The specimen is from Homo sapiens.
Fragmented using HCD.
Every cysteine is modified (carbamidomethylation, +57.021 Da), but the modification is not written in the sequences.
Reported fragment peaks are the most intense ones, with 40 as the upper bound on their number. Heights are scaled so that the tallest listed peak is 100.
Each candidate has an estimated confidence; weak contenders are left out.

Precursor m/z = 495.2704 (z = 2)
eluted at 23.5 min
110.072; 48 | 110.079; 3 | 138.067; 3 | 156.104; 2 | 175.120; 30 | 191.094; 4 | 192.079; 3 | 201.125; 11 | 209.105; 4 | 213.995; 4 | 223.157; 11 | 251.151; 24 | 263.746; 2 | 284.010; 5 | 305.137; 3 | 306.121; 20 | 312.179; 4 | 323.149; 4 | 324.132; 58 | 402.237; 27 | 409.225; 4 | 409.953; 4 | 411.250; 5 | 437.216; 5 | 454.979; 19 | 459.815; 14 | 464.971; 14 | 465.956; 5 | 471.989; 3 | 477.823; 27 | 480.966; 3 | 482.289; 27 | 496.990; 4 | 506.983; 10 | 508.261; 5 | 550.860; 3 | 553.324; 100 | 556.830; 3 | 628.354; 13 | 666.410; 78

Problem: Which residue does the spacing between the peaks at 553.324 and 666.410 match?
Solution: Subtraction gives 113.086, which matches the residue mass of leucine or isoleucine (L/I) (113.084).

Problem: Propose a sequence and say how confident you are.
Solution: N[Deamidated]AHLAAVHR - 99%

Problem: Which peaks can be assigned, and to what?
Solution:
110.072 Imm-H
175.120 y1+
209.105 internal AH
223.157 internal HL-CO
251.151 internal HL
306.121 b3-H2O+
312.179 y2+
324.132 b3+
402.237 y7++
409.225 a4+
411.250 y3+
437.216 b4+
482.289 y4+
508.261 b5+
553.324 y5+
666.410 y6+